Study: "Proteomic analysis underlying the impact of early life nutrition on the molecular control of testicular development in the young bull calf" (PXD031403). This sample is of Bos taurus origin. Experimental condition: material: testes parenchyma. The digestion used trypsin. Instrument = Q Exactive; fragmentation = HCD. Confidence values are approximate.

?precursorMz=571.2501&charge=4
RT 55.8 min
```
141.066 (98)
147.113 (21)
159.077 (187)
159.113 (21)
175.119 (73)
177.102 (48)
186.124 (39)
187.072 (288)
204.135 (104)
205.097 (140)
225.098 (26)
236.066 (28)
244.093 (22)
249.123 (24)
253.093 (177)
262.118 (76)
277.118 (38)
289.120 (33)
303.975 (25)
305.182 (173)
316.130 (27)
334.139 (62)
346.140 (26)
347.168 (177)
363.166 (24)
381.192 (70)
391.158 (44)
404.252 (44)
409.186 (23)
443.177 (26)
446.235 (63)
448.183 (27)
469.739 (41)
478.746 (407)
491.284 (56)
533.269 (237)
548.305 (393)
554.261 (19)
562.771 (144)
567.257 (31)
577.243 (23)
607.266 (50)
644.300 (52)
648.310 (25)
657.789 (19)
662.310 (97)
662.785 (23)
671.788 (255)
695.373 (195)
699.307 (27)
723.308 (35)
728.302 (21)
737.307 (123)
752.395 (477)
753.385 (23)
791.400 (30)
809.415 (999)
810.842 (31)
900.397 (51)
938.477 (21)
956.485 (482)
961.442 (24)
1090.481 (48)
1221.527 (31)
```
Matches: {"DHPDLQGHPTDEMFESVGDR": "99%"}
Mods: none
Monoisotopic mass: 2280.9706 Da
Bonds covered: 10 of 19
Protein's organism: Bos taurus
Peak assignments: y1+ 175.119; y3+ 347.168; y4+ 446.235; y5+ 533.269; y6+ 662.310; b2+ 253.093; b8+ 900.397; b11++ 607.266; b12++ 671.788; b13++ 737.307; b14++ 810.842; y6-H2O+ 644.300; b12-H2O++ 662.785; b13-H2O++ 728.302; a2+ 225.098; PTDE internal 443.177; PDLQGH internal 648.310